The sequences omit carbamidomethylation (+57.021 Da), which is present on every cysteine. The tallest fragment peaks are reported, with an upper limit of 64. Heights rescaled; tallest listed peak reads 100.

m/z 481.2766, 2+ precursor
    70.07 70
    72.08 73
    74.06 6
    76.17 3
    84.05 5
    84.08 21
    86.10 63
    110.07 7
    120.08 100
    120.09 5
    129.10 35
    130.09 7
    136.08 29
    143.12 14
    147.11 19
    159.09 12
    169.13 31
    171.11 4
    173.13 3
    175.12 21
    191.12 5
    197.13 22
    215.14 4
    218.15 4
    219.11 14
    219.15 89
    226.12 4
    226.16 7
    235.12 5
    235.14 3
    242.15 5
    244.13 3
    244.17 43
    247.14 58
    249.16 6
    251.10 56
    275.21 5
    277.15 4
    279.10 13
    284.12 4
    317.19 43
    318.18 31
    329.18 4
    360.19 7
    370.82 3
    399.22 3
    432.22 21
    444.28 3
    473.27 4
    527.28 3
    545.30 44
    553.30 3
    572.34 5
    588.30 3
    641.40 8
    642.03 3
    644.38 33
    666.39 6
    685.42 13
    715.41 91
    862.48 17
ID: VFAVIDAAR
Probability correct: 0.99
Not ruled out: -
Modifications: none; Calculated monoisotopic mass: 960.5393 Da; Mass error: -0.6 ppm; Matched intensity: 59%; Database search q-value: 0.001; Order taken from the database: none
Marked peaks:
    70.07 70 "?"
    72.08 73 "imm V"
    74.06 6 "?"
    76.17 3 "?"
    84.05 5 "?"
    84.08 21 "?"
    86.10 63 "imm L/I"
    110.07 7 "?"
    120.08 100 "imm F"
    120.09 5 "?"
    129.10 35 "?"
    130.09 7 "?"
    136.08 29 "?"
    143.12 14 "internal AV-CO"
    147.11 19 "?"
    159.09 12 "?"
    169.13 31 "?"
    171.11 4 "internal AV"
    173.13 3 "?"
    175.12 21 "y1"
    191.12 5 "internal FA-CO"
    197.13 22 "?"
    215.14 4 "?"
    218.15 4 "?"
    219.11 14 "internal FA"
    219.15 89 "a2"
    226.12 4 "?"
    226.16 7 "?"
    235.12 5 "?"
    235.14 3 "?"
    242.15 5 "?"
    244.13 3 "?"
    244.17 43 "?"
    247.14 58 "b2"
    249.16 6 "?"
    251.10 56 "?"
    275.21 5 "?"
    277.15 4 "?"
    279.10 13 "?"
    284.12 4 "?"
    317.19 43 "y3"
    318.18 31 "b3"
    329.18 4 "?"
    360.19 7 "?"
    370.82 3 "?"
    399.22 3 "internal AVID"
    432.22 21 "y4"
    444.28 3 "?"
    473.27 4 "?"
    527.28 3 "?"
    545.30 44 "y5"
    553.30 3 "?"
    572.34 5 "?"
    588.30 3 "?"
    641.40 8 "?"
    642.03 3 "?"
    644.38 33 "y6"
    666.39 6 "?"
    685.42 13 "?"
    715.41 91 "y7"
    862.48 17 "y8"

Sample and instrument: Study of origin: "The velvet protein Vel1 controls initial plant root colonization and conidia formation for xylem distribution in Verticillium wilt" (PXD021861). The sample under study is from Verticillium dahliae JR2. Peptides were generated by digestion with trypsin. Acquisition was done on Q Exactive HF. Note that fragments of known charge are reported as if singly charged.